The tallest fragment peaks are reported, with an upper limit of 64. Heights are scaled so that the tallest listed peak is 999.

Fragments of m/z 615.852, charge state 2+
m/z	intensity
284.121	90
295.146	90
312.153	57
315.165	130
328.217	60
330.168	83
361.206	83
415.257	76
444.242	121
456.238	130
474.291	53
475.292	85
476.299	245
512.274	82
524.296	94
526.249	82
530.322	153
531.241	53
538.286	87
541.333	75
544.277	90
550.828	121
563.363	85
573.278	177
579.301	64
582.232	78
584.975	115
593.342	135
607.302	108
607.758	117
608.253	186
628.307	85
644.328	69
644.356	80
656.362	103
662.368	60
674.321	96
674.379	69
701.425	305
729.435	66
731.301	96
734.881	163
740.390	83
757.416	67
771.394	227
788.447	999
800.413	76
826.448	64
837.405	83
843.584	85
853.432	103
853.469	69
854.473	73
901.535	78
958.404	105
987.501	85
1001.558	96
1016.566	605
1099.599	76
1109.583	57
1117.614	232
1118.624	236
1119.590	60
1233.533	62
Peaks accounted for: b3-H2O 312.153, ISN internal 315.165, b3 330.168, y3 361.206, y4 474.291, b5-H2O 512.274, b6 644.328, y6 701.425, b7-NH3 740.390, b7 757.416, y7 788.447, b8-NH3 853.469, b8-NH3 isotope 854.473, y8 901.535, y9 1016.566, y10-H2O 1099.599, y10 1117.614, y10 isotope 1118.624
Likeliest peptide: LTDISNIIN(deam)VK
ID confidence: good, 95%
Elemental formula: C54H95N13O19
Monoisotopic mass: 1229.6867 Da
Source protein: DUF3570 domain-containing protein (SAMN05444388_12510, A0A1M5W928)
Measured neutral mass: 1229.689 Da

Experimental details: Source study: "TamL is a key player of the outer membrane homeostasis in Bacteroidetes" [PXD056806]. The sample originates from Flavobacterium johnsoniae. Recorded for this sample: medium: CYE medium. Enzyme used for proteolysis: trypsin. Instrument of acquisition: timsTOF Pro.